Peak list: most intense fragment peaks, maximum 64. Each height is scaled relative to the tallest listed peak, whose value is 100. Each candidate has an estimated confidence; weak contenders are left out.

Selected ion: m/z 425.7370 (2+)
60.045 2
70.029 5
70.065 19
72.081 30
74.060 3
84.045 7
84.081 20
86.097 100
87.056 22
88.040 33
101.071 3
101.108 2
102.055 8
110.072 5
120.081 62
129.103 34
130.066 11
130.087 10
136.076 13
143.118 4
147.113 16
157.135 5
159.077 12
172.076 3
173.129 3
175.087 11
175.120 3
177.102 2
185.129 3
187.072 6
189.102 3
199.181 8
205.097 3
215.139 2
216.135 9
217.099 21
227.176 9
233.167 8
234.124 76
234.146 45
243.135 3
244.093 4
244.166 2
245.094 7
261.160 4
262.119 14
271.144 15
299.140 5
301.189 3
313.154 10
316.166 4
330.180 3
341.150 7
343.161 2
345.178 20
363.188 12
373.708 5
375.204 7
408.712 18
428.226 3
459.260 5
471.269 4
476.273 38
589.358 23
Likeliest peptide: NFLLESK
Confidence: very likely
Lower-ranked matches: none
Modifications: none
Calculated monoisotopic mass: 849.4596 Da
Error: -0.2 ppm
Explained intensity: 66%
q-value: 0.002
Observed mass: 849.459 Da
Fragment annotation:
Imm-S	60.05
Imm-E-H2O	84.05
Imm-K-NH3	84.08
Imm-L/I	86.10
a1	87.06
Imm-K	101.11
Imm-E	102.06
Imm-F	120.08
y1-H2O	129.10
y1-NH3	130.09
y1	147.11
internal LL-CO	199.18
internal LE-CO	215.14
y2-H2O	216.14
internal LL	227.18
internal FL-CO	233.17
a2	234.12
y2	234.15
internal LE	243.14
b2-NH3	245.09
internal FL	261.16
b2	262.12
y3-H2O	345.18
y3	363.19
b3	375.20
y4	476.27
y5	589.36

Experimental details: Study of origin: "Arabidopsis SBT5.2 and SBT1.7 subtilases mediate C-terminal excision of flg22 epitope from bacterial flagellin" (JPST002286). The study sought Arabidopsis apoplastic proteases that cleave bacterial flagellin at the C-terminus of the flg22 epitope. Proteins secreted into submerged culture medium were separated by native two-dimensional electrophoresis, active gel pieces were found with a fluorescence-quenching substrate and identified by in-gel digestion proteomics. Flagellin digests made with medium from wild-type and subtilase mutant plants were compared, and the leaf apoplast proteome was compared with the submerged culture medium proteome. Apoplastic fluid or o-chlorophenol-extracted culture medium proteins (or gel pieces) reduced with TCEP, alkylated, Lys-C/trypsin digested, C18 desalted; flagellin digests extracted without trypsin. Nano-LC C18, Q Exactive DDA, HCD top10. Sample details: organism: Arabidopsis thaliana; strain: Columbia; material: submerged culture medium; genotype: wild type; medium: B5 liquid medium with 1% sucrose; extract: Lys-C/trypsin digest. Proteins were digested with trypsin. Mass spectrometer Q Exactive, fragmentation HCD.